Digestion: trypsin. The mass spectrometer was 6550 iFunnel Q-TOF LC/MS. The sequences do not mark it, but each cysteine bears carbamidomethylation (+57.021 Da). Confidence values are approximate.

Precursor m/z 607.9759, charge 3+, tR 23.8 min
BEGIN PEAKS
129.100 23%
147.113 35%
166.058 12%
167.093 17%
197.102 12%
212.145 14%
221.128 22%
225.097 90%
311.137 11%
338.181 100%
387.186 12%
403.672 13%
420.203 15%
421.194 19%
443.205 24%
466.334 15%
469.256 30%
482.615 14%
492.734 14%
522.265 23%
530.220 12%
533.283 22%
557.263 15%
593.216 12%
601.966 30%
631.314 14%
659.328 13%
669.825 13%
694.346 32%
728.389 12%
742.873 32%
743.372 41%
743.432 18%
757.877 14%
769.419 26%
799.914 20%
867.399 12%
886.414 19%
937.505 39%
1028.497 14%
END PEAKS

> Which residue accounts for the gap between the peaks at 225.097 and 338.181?
The spacing of 113.084 matches leucine or isoleucine (L/I), whose residue mass is 113.084.

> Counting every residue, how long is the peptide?
Length: 17 residues.

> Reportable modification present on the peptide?
None.

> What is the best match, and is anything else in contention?
SHLPSDFTPAVHASLDK (confident, 99%)

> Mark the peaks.
y(1) 147.11
a(2) 197.10
b(2) 225.10
b(3) 338.18
internal ASLD 387.19
b(8)++ 443.21
y(9)++ 469.26
b(5) 522.27
y(5) 533.28
p-H2O+++ 601.97
y(13)++ 694.35
y(14)++ 742.87
y(14)++ isotope 743.37
y(7) 769.42
b(8)-H2O 867.40
y(9) 937.51

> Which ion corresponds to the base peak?
Ion: b(3). m/z: 338.181. Corresponds to the first 3 residues (SHL), charge 1+.

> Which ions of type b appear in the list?
b2, b3, b5 and b8.